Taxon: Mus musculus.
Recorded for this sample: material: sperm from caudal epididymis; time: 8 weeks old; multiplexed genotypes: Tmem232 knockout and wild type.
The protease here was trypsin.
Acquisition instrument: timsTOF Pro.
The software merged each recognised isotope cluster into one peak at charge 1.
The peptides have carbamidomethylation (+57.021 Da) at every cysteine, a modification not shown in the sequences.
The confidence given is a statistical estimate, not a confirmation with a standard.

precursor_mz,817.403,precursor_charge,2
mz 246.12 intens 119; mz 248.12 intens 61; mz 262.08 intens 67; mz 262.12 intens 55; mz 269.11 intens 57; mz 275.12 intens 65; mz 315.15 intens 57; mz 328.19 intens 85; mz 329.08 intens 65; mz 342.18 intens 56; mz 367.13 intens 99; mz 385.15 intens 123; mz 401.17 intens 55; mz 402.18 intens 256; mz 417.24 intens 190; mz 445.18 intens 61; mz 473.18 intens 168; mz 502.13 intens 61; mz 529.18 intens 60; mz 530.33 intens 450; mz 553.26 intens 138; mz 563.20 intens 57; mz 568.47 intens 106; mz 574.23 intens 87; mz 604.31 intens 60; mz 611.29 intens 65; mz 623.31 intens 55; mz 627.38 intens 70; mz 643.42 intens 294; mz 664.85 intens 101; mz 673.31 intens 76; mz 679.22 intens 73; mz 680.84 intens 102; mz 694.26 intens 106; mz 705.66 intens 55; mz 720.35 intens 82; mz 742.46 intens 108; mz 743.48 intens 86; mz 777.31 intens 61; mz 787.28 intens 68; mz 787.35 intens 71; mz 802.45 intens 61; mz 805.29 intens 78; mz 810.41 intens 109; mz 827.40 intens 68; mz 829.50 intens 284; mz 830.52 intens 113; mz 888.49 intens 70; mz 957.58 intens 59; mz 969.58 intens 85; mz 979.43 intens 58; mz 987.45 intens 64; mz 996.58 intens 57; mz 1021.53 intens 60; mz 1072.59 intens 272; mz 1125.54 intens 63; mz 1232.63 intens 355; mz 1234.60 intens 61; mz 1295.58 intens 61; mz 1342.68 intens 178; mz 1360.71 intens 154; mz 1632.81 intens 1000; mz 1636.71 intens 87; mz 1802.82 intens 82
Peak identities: y(3)+ +ELR (417.24), y(4)+ +L (530.33), y(5)+ +L (643.42), y(6)+ +V (742.46), y(7)+ +S (829.50), y(8)+ +Q (957.58), y(9)+ +D (1072.59), y(10)+ +C (1232.63), y(11)+ +Q (1360.71), y(11)++ (680.84), b(3)+ +CLQ (402.18), b(6)+ +CDQ (805.29), y(11)-H2O+ (1342.68), b(3)-NH3+ (385.15), b(6)-H2O+ (787.28), a(2)+ (246.12)
Likeliest peptide: CLQCDQSVLLELR, secure, 99%
Modifications: only the fixed ones
Monoisotopic mass: 1632.7964 Da
Share of listed intensity explained: 41%
Cleavages seen: 9 of 12
Taxon: Mus musculus
Precursor neutral mass: 1632.791 Da
Cleavage: one end was not made by the enzyme
Residues the ladder does not order: C1-L2, E11-R13